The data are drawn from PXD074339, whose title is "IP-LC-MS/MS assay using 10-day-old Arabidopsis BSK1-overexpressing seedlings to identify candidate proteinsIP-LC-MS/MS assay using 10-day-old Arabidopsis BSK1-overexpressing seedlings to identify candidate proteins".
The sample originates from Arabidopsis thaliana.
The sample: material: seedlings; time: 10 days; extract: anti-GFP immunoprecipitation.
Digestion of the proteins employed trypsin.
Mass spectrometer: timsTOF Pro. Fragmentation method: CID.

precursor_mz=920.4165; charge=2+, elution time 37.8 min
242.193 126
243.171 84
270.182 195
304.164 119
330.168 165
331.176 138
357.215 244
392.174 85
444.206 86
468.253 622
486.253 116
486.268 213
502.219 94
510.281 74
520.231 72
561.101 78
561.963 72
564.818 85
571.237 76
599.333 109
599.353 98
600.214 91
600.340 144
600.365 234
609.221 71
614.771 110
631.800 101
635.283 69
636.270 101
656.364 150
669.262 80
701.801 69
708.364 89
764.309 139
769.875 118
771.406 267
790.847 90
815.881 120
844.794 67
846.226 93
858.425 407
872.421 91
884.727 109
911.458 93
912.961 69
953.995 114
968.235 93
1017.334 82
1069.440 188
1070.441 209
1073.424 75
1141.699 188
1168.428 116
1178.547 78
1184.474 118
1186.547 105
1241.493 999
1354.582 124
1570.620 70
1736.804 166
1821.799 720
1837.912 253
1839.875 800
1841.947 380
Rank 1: (cam)-VISELGDSAFEDQC(cam)GR (confidence 0.75)
Measured neutral mass: 1838.818 Da
Identified fragments: 1241.493 y11, 468.253 b4-H2O, 858.425 b8, 357.215 b3, 1070.441 y9 isotope, 270.182 b2, 1069.440 y9, 330.168 int ISE, 656.364 b6, 764.309 y6, 1354.582 y12, 1184.474 y10, 486.253 b4, 599.333 b5, 502.219 y4-H2O, 911.458 b9-H2O, 392.174 y3, 520.231 y4, 1570.620 y14